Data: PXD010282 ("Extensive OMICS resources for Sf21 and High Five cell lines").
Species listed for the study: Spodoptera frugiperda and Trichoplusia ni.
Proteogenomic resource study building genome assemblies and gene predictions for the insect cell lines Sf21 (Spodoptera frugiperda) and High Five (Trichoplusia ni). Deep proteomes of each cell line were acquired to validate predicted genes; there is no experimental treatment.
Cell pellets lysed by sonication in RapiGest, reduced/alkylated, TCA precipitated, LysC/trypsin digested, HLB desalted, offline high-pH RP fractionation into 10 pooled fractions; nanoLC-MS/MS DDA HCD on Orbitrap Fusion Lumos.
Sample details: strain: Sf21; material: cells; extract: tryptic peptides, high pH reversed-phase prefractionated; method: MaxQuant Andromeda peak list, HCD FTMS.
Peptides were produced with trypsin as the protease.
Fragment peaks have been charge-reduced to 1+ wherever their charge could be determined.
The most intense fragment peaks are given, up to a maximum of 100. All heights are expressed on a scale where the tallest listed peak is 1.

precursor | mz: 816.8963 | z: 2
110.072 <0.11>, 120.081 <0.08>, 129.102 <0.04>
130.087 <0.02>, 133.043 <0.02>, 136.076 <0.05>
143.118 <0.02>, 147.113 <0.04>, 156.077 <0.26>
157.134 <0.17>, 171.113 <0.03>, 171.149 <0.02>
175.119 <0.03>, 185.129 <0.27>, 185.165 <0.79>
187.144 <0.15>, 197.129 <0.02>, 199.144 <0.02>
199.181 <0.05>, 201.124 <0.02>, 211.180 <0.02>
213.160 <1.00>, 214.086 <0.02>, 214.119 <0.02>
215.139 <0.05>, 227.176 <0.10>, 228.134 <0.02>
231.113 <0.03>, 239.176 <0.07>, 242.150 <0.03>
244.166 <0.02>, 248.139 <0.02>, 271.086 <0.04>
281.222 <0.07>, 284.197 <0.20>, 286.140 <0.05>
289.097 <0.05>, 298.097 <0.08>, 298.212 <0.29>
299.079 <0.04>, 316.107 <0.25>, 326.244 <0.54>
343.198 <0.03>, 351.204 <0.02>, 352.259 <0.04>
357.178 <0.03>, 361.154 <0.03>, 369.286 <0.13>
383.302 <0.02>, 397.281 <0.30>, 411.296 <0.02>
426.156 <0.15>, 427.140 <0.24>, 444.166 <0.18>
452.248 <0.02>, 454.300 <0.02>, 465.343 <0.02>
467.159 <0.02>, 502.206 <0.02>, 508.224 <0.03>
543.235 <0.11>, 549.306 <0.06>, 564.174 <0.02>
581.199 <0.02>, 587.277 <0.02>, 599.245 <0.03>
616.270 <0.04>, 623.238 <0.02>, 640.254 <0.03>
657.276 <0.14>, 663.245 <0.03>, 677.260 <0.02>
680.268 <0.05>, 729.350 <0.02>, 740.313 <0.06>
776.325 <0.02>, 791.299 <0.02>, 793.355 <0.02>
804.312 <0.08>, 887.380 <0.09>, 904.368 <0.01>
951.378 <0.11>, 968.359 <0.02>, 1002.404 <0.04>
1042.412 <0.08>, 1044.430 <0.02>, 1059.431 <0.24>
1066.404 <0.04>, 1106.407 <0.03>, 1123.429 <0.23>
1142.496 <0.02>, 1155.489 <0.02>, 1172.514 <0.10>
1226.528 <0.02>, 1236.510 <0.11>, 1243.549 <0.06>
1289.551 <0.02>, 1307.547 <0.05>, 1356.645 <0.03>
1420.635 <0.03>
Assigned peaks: 156.077 -> y1 +H; 316.107 -> y2 +C(cam); 444.166 -> y3 +Q; 543.235 -> y4 +V; 657.276 -> y5 +N; 804.312 -> y6 +M(ox); 951.378 -> y7 +F; 1066.404 -> y8 +D; 1123.429 -> y9 +G; 1236.510 -> y10 +L; 1307.547 -> y11 +A; 1420.635 -> y12 +L; 213.160 -> b2 +VI; 326.244 -> b3 +L; 397.281 -> b4 +A; 298.097 -> y2-18; 426.156 -> y3-18; 427.140 -> y3-17; 640.254 -> y5-17; 740.313 -> y6-64; 887.380 -> y7-64; 1002.404 -> y8-64; 1059.431 -> y9-64; 1106.407 -> y9-17; 1172.514 -> y10-64; 1243.549 -> y11-64; 1289.551 -> y11-18; 1356.645 -> y12-64; 185.165 -> a2; 369.286 -> a4; 143.118 -> internal LG-28; 157.134 -> internal LA-28; 171.113 -> internal LG; 185.129 -> internal LA; 199.181 -> internal IL-28; 214.119 -> internal NV; 227.176 -> internal IL; 228.134 -> internal VQ; 242.150 -> internal ALG; 286.140 -> internal LGD; 289.097 -> internal QC(cam); 298.212 -> internal ILA; 357.178 -> internal ALGD; 361.154 -> internal M(ox)NV; 411.296 -> internal ILAL; 467.159 -> internal GDFM(ox); 502.206 -> internal NVQC(cam); 508.224 -> internal FM(ox)NV; 110.072 -> imm(H); 120.081 -> imm(F); 133.043 -> imm(C(cam))
Ranking:
- VILALGDFM(ox)NVQC(cam)H [0.99]
PTMs: oxidation on M9 and carbamidomethylation on C13
Formula: C71H113N19O21S2
Explained intensity: 80%
Peptide ends: one end was not made by the enzyme
Stretches of unproven order: V1-I2